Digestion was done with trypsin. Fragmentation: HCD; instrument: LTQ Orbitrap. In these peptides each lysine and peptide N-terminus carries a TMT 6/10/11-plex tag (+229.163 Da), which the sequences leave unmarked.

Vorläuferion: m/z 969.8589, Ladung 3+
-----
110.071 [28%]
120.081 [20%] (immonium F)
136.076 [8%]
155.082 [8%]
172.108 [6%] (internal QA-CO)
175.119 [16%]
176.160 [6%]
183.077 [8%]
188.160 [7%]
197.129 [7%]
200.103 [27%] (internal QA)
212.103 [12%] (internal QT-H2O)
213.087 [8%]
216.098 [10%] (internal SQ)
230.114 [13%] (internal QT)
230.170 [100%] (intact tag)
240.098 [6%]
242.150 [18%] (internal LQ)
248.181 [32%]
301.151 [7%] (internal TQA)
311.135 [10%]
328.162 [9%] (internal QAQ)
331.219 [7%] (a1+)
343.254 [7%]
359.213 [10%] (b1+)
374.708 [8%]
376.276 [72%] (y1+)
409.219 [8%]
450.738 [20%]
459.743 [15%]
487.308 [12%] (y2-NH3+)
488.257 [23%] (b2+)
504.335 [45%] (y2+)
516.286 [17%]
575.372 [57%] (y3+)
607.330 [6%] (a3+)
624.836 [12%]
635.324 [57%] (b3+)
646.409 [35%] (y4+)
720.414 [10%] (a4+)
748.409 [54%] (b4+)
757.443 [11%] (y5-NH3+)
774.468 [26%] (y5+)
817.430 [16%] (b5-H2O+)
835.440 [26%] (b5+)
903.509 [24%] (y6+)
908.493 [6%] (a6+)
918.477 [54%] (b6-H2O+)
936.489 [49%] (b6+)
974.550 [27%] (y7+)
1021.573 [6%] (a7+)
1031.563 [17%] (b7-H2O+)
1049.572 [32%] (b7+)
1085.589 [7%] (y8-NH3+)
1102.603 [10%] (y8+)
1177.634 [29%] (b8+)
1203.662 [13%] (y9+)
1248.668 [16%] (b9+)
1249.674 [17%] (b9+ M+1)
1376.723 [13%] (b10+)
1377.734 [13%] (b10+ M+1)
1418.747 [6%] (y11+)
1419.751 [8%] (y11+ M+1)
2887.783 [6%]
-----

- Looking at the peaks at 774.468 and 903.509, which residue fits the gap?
  The step is 129.041; glutamate (E) has residue mass 129.043 and matches it.

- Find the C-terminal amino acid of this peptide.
  Lysine, written K.

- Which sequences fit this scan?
  EEFISTLQAQLSQTQAEQAAQK
Est. probability: 99%

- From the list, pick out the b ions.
  b1, b2, b3, b4, b5, b6, b7, b8, b9 and b10.

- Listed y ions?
  y1, y2, y3, y4, y5, y6, y7, y8, y9 and y11.

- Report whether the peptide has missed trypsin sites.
  None present.